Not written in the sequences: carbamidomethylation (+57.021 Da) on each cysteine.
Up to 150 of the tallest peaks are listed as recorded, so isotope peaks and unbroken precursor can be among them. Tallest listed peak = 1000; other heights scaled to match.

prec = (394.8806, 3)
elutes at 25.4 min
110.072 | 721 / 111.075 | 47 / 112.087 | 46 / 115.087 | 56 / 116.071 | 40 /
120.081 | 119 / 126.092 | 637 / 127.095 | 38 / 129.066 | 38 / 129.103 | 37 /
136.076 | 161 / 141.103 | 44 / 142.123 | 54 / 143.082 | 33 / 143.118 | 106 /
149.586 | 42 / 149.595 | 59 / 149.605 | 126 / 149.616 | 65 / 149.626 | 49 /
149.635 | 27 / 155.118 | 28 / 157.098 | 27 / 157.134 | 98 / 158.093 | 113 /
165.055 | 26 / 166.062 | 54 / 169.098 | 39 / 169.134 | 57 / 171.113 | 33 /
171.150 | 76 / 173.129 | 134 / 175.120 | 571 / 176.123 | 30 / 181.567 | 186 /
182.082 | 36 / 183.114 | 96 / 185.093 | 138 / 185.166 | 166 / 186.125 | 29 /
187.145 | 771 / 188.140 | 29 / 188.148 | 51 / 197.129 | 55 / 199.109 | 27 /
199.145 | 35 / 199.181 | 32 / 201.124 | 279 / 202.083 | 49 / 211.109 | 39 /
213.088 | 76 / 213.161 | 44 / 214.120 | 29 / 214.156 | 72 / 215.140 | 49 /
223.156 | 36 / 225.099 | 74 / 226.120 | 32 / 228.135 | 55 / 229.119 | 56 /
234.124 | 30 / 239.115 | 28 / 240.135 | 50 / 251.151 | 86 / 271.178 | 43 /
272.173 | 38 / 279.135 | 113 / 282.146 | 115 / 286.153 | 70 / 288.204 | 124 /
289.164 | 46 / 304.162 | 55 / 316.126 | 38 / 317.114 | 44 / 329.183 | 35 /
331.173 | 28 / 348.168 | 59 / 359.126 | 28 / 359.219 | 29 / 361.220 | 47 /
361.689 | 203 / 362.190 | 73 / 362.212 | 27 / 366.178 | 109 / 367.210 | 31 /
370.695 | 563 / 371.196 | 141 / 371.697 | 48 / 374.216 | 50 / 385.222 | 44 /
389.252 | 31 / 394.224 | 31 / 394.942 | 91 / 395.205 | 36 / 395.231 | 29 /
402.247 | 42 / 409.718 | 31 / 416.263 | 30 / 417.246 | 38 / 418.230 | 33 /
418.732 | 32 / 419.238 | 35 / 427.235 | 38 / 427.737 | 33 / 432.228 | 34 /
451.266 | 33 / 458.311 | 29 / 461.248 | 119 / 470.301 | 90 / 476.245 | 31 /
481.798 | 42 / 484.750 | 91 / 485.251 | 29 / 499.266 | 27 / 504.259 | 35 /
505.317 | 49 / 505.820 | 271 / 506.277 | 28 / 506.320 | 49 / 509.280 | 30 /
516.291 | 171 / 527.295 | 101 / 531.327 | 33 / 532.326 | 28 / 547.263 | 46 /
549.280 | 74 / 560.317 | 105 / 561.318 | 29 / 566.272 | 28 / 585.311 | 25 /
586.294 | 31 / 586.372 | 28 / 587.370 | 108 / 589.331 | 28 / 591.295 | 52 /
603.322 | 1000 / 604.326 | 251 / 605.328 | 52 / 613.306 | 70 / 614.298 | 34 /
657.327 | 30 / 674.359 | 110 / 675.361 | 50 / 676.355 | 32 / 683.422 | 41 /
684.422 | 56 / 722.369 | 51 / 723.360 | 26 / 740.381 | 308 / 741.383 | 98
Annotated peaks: y1 175.120; y2 288.204; y3 402.247; y4 516.291; y5 603.322; y6 740.381; y6++ 370.695; y7++ 427.235; y8++ 484.750; b2 215.140; y1-NH3 158.093; y2-NH3 271.178; y3-NH3 385.222; y4-NH3 499.266; y5-H2O 585.311; y5-NH3 586.294; y6-H2O 722.369; y6-NH3 723.360; y6-H2O++ 361.689; y7-H2O++ 418.230; b2-H2O 197.129; a2 187.145; internal LD-CO 201.124; internal SN 202.083; internal LH-CO 223.156; internal HS 225.099; internal NI 228.135; internal LD 229.119; internal LH 251.151; internal SNN 316.126; internal DLH 366.178; imm(H) 110.072; imm(R-NH3) 112.087; imm(H) isotope 111.075; y1 isotope 176.123; a2 isotope 188.148; y6-H2O++ isotope 362.190; y6++ isotope 371.196; y6++ 2nd isotope 371.697; y7-H2O++ isotope 418.732; y7++ isotope 427.737; y8++ isotope 485.251; y5 isotope 604.326; y5 2nd isotope 605.328; y6 isotope 741.383
First choice: TLDLHSNNIR (prob. 0.99)
Modifications: none
Mass error: +4.0 ppm
Intensity explained: 51%
Backbone bonds with an ion: 8 of 9
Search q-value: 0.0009
From protein: Adenylate cyclase (CYR1, P08678)
Precursor neutral mass: 1181.620 Da
Order not fixed by the main ion series: T1-L2

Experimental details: The analysed material came from Saccharomyces cerevisiae. Experimental condition: material: cells; medium: medium lacking leucine and uracil. The proteins underwent trypsin digestion. MS/MS on Orbitrap Eclipse, fragmentation by HCD.